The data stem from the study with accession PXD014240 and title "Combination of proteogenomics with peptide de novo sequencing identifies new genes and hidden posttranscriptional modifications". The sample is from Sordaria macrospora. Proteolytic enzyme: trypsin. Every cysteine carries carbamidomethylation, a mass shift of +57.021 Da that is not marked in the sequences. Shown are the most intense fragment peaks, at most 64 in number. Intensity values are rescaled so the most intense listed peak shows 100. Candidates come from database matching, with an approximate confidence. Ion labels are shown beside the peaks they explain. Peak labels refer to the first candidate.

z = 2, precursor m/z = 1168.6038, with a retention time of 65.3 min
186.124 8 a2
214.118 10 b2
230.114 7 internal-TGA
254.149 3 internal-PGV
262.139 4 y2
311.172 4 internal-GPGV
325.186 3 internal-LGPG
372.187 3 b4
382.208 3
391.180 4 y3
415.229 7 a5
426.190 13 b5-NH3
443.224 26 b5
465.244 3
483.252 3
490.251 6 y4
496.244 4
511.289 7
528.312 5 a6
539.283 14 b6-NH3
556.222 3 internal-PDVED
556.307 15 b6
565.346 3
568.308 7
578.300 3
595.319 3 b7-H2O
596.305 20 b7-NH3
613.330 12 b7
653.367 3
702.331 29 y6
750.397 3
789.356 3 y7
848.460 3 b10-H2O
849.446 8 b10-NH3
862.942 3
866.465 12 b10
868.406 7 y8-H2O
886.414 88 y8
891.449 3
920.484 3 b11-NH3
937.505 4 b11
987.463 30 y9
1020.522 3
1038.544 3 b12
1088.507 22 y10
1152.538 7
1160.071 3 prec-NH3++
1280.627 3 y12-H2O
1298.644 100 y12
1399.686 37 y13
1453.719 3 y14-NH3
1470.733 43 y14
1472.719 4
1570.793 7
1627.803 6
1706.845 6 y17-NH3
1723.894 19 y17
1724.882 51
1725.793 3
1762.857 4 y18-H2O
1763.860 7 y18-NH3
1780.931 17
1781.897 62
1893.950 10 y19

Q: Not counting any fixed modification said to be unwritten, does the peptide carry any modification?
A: Modifications to report: none.

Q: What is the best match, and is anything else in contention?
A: NVTGALGPGVATPLTTPSPDVEDK
Assignment confidence: 0.99
Alternatives: none close

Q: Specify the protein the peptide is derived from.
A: PH domain-containing protein (SMACR_06313, A0A8S9A2Y7), residues 412 to 435.

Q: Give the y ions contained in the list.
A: y2, y3, y4, y6, y7, y8, y9, y10, y12, y13, y14, y17 and y19.

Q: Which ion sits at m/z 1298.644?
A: The ion observed at m/z 1298.644 is y12. It represents the last 12 residues (PLTTPSPDVEDK), charge 1+.

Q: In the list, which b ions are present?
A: b2, b4, b5, b6, b7, b10, b11 and b12.